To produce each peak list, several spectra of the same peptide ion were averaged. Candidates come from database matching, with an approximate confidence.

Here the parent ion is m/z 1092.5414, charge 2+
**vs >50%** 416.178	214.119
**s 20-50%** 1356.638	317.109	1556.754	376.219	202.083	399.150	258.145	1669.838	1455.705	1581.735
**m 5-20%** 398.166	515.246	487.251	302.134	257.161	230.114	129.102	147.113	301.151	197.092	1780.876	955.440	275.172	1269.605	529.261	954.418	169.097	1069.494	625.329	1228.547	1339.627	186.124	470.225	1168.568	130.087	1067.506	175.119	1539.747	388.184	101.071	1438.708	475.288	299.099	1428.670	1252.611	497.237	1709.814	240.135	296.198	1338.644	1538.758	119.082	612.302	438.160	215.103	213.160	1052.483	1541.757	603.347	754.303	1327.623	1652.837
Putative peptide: VNSDVLTVSTVNSQDQVTQK with a sodium ion in place of a proton (+21.982 Da); the site is not settled (99%)
Protein match: DNA-binding protein Fis (fis, P0A6R3)
What each peak is: 147.113 [y1 +K]; 275.172 [y2 +Q]; 376.219 [y3 +T]; 475.288 [y4 +V]; 603.347 [y5 +Q]; 955.440 [y8 +SQD(na)]; 1069.494 [y9 +N]; 1168.568 [y10 +V]; 1269.605 [y11 +T]; 1356.638 [y12 +S]; 1455.705 [y13 +V]; 1556.754 [y14 +T]; 1669.838 [y15 +L]; 214.119 [b2 +VN]; 301.151 [b3 +S]; 416.178 [b4 +D]; 515.246 [b5 +V]; 1581.735 [b15]; 129.102 [y1-H2O]; 130.087 [y1-NH3]; 257.161 [y2-H2O]; 258.145 [y2-NH3]; 197.092 [b2-NH3]; 398.166 [b4-H2O]; 399.150 [b4-NH3]; 497.237 [b5-H2O]; 186.124 [a2]; 388.184 [a4]; 487.251 [a5]; 202.083 [NS internal]; 213.160 [VL internal]; 215.103 [DV internal]; 230.114 [TQ internal]; 299.099 [NSD-H2O internal]; 302.134 [SDV internal]; 317.109 [NSD internal]; 101.071 [imm(Q)]

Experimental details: The sample derives from Escherichia coli. Acquired with HCD fragmentation.